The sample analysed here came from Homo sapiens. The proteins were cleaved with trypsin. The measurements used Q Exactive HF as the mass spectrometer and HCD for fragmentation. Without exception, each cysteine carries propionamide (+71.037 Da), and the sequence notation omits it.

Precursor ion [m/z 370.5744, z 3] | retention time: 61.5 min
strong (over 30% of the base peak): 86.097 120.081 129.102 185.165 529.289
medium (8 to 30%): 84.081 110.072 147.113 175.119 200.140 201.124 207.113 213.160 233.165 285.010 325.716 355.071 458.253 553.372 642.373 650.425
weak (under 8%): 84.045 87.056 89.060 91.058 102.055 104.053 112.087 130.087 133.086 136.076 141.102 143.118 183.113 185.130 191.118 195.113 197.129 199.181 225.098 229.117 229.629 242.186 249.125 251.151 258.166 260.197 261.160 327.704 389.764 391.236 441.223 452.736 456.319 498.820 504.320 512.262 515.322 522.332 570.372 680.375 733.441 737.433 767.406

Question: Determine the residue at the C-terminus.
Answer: K = lysine.

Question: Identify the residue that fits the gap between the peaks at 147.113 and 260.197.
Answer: They sit 113.084 apart, and that matches leucine or isoleucine (L/I) (residue mass 113.084).

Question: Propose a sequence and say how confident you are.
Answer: LFAKPPPVIK
Certainty: very high, 99%

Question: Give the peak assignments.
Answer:
86.10 immonium L/I
129.10 y1-18
120.08 immonium F
185.17 internal-VI-28
650.43 y6
84.08 immonium K-17
233.17 a2
213.16 internal-VI
147.11 y1
553.37 y5
200.14 internal-AK
325.72 y6^2
260.20 y2
456.32 y4
130.09 y1-17
197.13 internal-PV
391.24 internal-PPPV
504.32 internal-PPPVI
261.16 b2
498.82 y9^2
389.76 y7^2
242.19 y2-18
327.70 b6^2
195.11 internal-PP
733.44 b7-18

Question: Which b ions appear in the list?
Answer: b2 and b6.

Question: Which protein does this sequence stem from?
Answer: Probable ATP-dependent RNA helicase DHX37 (DHX37, Q8IY37), residues 422 to 431.